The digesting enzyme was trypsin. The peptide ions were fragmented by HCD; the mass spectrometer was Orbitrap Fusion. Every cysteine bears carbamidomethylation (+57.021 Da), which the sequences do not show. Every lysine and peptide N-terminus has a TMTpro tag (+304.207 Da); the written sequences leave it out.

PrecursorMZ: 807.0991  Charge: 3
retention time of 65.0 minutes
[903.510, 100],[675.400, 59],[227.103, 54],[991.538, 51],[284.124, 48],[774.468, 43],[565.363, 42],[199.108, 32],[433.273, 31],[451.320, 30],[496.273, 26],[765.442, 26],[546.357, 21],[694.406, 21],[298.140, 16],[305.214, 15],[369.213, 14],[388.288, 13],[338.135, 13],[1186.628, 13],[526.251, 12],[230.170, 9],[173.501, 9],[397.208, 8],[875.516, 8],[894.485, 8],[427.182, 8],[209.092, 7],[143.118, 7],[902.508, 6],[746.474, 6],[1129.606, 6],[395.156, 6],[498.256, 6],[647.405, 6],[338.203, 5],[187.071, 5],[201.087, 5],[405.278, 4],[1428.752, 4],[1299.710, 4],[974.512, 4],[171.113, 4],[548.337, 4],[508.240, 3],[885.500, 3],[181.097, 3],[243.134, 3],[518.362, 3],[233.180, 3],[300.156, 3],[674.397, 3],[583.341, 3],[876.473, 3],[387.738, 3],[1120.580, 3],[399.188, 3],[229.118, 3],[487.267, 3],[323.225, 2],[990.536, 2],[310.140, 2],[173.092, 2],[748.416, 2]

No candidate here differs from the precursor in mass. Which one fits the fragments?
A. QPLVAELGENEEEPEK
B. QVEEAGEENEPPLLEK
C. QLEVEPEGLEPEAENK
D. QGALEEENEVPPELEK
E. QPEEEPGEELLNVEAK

Choose C, QLEVEPEGLEPEAENK.

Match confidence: 99%
Peak assignments: 143.118 -> int GL-CO, 171.113 -> int GL, 173.092 -> int EA-CO, 187.071 -> int EG, 199.108 -> int EP-CO, 201.087 -> int EA, 209.092 -> int EP-H2O, 227.103 -> int EP, 229.118 -> int EV, 243.134 -> int LE, 284.124 -> int PEG, 298.140 -> int PEA, 300.156 -> int EGL, 305.214 -> whole tag, 397.208 -> int PEGL, 405.278 -> a1, 427.182 -> int EPEA, 433.273 -> b1, 451.320 -> y1, 487.267 -> y6-H2O^2, 496.273 -> y6^2, 518.362 -> a2, 526.251 -> int PEGLE, 546.357 -> b2, 548.337 -> y2-NH3, 565.363 -> y2, 647.405 -> a3, 675.400 -> b3, 694.406 -> y3, 746.474 -> a4, 748.416 -> y4-NH3, 765.442 -> y4, 774.468 -> b4, 875.516 -> a5, 876.473 -> y5-H2O, 885.500 -> b5-H2O, 894.485 -> y5, 903.510 -> b5, 974.512 -> y6-NH3, 991.538 -> y6, 1120.580 -> y7, 1129.606 -> b7, 1186.628 -> b8, 1299.710 -> b9, 1428.752 -> b10